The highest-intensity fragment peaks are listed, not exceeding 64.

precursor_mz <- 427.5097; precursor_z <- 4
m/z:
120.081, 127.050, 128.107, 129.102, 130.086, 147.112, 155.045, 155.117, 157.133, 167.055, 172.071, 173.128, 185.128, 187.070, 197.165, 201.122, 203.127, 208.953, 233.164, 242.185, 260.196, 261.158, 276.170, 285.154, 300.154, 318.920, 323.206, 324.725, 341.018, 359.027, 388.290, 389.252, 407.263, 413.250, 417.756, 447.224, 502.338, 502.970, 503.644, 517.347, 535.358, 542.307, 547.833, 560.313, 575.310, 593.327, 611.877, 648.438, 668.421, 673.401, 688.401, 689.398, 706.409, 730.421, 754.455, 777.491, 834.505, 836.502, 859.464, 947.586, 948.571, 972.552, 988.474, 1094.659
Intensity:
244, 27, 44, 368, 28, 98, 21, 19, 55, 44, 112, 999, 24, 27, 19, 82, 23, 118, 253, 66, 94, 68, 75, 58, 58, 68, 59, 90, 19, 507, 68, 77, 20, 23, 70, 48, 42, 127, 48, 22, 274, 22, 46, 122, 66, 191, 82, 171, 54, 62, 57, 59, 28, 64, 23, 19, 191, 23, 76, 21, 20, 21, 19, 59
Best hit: SLGNIKFIGELFKLK
Assignment confidence: low, 50%
Other contenders: SIGNIKFIGELFKLK (low, 50%)
Explained peaks for the leading candidate: 120.081 -> immonium F, 129.102 -> y(1)-H2O, 130.086 -> y(1)-NH3, 147.112 -> y(1), 172.071 -> internal GN, 173.128 -> a(2), 187.070 -> internal GE, 201.122 -> b(2), 233.164 -> internal FI-CO, 242.185 -> y(2)-H2O, 260.196 -> y(2), 261.158 -> internal FI, 276.170 -> internal KF, 285.154 -> internal LGN, 300.154 -> internal IGE, 324.725 -> y(5)^2, 388.290 -> y(3), 389.252 -> internal IKF, 413.250 -> internal GNIK, 417.756 -> y(7)^2, 447.224 -> internal FIGE, 502.338 -> internal IKFI, 502.970 -> y(13)^3, 517.347 -> y(4)-H2O, 535.358 -> y(4), 547.833 -> y(9)^2, 611.877 -> y(10)^2, 648.438 -> y(5), 668.421 -> y(11)^2, 777.491 -> y(6), 834.505 -> y(7), 947.586 -> y(8), 1094.659 -> y(9)

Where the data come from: This sample is of Homo sapiens origin. Enzymatic digestion was performed using trypsin. The data were collected using HCD fragmentation.